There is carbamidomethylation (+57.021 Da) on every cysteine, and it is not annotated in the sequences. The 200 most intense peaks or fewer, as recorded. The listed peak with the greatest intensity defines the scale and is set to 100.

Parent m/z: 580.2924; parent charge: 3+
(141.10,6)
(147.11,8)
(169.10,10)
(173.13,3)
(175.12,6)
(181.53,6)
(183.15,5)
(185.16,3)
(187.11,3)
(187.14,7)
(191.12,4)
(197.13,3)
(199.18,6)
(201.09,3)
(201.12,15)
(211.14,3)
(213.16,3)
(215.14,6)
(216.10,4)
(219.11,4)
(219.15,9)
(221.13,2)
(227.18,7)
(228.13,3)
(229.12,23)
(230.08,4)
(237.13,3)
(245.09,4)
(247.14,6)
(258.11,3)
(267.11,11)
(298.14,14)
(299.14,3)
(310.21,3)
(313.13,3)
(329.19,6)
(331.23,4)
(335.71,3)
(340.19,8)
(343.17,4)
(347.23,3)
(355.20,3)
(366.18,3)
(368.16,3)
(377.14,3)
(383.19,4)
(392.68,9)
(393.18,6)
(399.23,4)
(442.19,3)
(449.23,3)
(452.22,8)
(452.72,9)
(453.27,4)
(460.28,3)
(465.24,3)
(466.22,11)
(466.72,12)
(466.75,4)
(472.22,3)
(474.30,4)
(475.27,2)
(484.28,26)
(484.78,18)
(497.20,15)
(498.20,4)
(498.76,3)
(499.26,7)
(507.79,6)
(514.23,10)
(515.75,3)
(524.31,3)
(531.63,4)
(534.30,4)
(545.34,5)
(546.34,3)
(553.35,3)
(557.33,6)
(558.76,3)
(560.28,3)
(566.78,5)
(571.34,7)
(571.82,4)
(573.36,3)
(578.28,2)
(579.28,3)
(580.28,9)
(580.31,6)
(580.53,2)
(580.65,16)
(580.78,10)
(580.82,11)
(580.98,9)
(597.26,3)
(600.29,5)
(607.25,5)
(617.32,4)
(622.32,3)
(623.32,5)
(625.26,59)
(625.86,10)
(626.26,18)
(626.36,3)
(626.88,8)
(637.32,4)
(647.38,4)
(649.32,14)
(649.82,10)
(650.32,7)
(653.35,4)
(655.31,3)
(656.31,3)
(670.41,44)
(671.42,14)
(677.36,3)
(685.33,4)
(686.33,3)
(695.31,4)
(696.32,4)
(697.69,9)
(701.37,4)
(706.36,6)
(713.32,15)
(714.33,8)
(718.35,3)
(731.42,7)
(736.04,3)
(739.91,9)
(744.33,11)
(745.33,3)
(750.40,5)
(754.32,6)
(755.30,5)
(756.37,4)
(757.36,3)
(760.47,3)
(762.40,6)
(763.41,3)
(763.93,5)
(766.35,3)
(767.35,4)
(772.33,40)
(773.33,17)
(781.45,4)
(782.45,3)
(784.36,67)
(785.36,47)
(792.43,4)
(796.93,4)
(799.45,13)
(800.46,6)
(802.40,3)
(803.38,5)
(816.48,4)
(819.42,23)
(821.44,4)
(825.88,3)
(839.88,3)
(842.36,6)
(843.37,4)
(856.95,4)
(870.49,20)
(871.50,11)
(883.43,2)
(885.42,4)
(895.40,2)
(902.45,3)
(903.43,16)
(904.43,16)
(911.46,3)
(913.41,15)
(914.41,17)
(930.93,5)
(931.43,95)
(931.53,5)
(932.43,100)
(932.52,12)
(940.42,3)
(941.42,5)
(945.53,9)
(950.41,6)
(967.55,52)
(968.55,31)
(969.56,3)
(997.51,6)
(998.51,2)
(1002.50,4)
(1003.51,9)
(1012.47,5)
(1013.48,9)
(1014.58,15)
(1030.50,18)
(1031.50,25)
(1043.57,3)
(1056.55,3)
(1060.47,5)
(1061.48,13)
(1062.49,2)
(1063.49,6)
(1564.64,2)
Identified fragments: 147.11 [y1 +K], 331.23 [y3 +LA], 460.28 [y4 +E], 573.36 [y5 +L], 670.41 [y6 +P], 335.71 [y6++], 799.45 [y7 +E], 870.49 [y8 +A], 967.55 [y9 +P], 484.28 [y9++], 267.11 [b2 +HE], 368.16 [b3 +T], 497.20 [b4 +E], 625.26 [b5 +Q], 313.13 [b5++], 772.33 [b6 +F], 940.42 [b8 +PA], 201.12 [y2-NH3], 781.45 [y7-H2O], 475.27 [y9-H2O++], 677.36 [y12-H2O++], 607.25 [b5-H2O], 754.32 [b6-H2O], 755.30 [b6-NH3], 597.26 [a5], 744.33 [a6], 298.14 [internal PAE], 340.19 [internal EPL], 453.27 [internal PLEL], 524.31 [internal PLELA], 637.32 [internal PAEPLE], 299.14 [internal PAE isotope], 484.78 [y9++ isotope], 498.20 [b4 isotope], 626.26 [b5 isotope], 671.42 [y6 isotope], 745.33 [a6 isotope], 773.33 [b6 isotope], 782.45 [y7-H2O isotope], 800.46 [y7 isotope], 871.50 [y8 isotope], 968.55 [y9 isotope], 969.56 [y9 2nd isotope]
Match: HETEQFPAEPLELAK
Confidence: 0.99
Chemical formula: C78H119N19O26 | Calculated monoisotopic mass: 1737.8574 Da | Organism: Homo sapiens | Observed mass: 1737.855 Da | Order not shown by the fragments: H1-E2, L13-A14
Likely interfering peptide: DIIGLAETGSGK, charge 2, m/z 580.81; its peaks: 229.12 [b2], 399.23 [b4], 449.23 [y5], 578.28 [y6], 649.32 [y7], 762.40 [y8], 819.42 [y9]

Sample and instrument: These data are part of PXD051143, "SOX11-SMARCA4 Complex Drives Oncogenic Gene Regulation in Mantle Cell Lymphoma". The sample was prepared from Homo sapiens. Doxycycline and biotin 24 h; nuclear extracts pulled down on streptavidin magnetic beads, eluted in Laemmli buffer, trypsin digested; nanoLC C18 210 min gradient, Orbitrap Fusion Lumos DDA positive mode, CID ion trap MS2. Sample conditions: strain: JVM2; material: nuclear protein extract; genotype: BioID2-SOX11 fusion; treatment: doxycycline 0.1 ug/mL and biotin 50 uM; time: 24 h; extract: streptavidin pull-down of biotinylated proteins. Enzymatic digestion was performed using trypsin. Fragmentation was carried out by HCD, with Orbitrap Fusion Lumos as the instrument.